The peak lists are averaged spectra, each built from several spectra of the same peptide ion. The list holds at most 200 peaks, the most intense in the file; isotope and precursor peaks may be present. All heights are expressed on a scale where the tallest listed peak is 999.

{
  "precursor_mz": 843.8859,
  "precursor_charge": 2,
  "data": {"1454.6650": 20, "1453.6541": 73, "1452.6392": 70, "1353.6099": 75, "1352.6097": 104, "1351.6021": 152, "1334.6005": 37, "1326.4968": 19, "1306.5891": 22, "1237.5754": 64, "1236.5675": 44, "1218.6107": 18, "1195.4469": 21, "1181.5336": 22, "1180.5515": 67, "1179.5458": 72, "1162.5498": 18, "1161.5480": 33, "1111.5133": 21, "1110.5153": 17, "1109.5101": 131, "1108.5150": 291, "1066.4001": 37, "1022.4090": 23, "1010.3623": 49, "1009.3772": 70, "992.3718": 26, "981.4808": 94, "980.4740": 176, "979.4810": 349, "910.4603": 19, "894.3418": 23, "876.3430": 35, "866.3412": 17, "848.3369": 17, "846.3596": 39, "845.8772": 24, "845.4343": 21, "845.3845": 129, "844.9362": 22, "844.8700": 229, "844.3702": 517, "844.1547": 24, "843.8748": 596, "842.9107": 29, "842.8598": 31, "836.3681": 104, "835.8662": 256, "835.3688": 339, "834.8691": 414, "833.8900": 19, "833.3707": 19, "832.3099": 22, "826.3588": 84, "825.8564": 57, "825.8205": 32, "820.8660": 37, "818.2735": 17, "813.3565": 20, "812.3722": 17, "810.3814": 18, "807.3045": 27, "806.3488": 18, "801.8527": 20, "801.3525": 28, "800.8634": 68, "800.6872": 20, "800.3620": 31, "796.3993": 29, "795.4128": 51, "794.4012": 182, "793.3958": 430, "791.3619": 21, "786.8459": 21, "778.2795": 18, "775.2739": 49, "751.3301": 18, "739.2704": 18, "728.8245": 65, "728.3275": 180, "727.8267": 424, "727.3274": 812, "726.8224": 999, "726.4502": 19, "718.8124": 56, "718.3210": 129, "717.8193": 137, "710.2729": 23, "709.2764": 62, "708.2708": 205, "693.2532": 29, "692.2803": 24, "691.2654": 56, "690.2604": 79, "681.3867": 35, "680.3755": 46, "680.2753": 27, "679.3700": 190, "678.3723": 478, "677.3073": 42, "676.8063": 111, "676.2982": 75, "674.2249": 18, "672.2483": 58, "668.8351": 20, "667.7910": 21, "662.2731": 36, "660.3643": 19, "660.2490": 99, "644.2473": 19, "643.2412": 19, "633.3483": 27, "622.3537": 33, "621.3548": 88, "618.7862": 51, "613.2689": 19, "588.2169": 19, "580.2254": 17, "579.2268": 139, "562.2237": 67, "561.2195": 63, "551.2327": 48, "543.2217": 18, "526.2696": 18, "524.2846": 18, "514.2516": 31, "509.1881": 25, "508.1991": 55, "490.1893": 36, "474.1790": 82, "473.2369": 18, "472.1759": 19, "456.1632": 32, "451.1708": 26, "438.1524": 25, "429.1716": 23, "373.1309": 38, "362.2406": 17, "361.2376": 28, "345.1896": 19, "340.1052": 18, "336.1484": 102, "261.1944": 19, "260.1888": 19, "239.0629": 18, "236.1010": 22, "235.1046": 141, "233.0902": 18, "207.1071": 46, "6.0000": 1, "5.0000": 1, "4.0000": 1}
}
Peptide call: SFTN(deam)GAEWDGPYTLK (prob. 0.99)
Modified residues: deamidation on N4
Elemental formula: C77H107N17O26
Monoisotopic mass: 1685.7573 Da
Explained intensity: 84%
Bonds covered: 13 of 14
Stretches of unproven order: L14-K15
Assigned peaks: 260.19 is y(2), 361.24 is y(3), 524.28 is y(4), 621.35 is y(5), 678.37 is y(6), 793.40 is y(7), 979.48 is y(8), 1108.52 is y(9), 1179.55 is y(10), 1236.57 is y(11), 618.79 is y(11)++, 1351.60 is y(12), 676.30 is y(12)++, 1452.64 is y(13), 726.82 is y(13)++, 800.36 is y(14)++, 235.10 is b(2), 336.15 is b(3), 451.17 is b(4), 508.20 is b(5), 579.23 is b(6), 708.27 is b(7), 894.34 is b(8), 1009.38 is b(9), 1066.40 is b(10), 1326.50 is b(12), 660.36 is y(6)-H2O, 1161.55 is y(10)-H2O, 1334.60 is y(12)-NH3, 667.79 is y(12)-NH3++, 717.82 is y(13)-H2O++, 791.36 is y(14)-H2O++, 490.19 is b(5)-H2O, 561.22 is b(6)-H2O, 690.26 is b(7)-H2O, 876.34 is b(8)-H2O, 992.37 is b(9)-NH3, 207.11 is a(2), 551.23 is a(6), 680.28 is a(7), 866.34 is a(8), 834.87 is prec-H2O++, 843.87 is prec++, 373.13 is int(N(deam)GAE), 580.23 is b(6) 13C, 622.35 is y(5) 13C, 676.81 is y(12)++ 13C, 677.31 is y(12)++ 13C2, 679.37 is y(6) 13C, 680.38 is y(6) 13C2, 681.39 is y(6) 13C3, 691.27 is b(7)-H2O 13C, 692.28 is b(7)-H2O 13C2, 709.28 is b(7) 13C, 710.27 is b(7) 13C2, 718.32 is y(13)-H2O++ 13C, 718.81 is y(13)-H2O++ 13C2, 727.33 is y(13)++ 13C, 727.83 is y(13)++ 13C2, 728.33 is y(13)++ 13C3, 794.40 is y(7) 13C, 795.41 is y(7) 13C2, 835.37 is prec-H2O++ 13C, 835.87 is prec-H2O++ 13C2, 836.37 is prec-H2O++ 13C3, 844.37 is prec++ 13C, 844.87 is prec++ 13C2, 845.38 is prec++ 13C3, 980.47 is y(8) 13C, 981.48 is y(8) 13C2, 1109.51 is y(9) 13C, 1110.52 is y(9) 13C2, 1111.51 is y(9) 13C3, 1162.55 is y(10)-H2O 13C, 1180.55 is y(10) 13C, 1237.58 is y(11) 13C, 1352.61 is y(12) 13C, 1353.61 is y(12) 13C2, 1453.65 is y(13) 13C, 1454.67 is y(13) 13C2

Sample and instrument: Biological source: Zea mays. Fragment ions were generated by CID.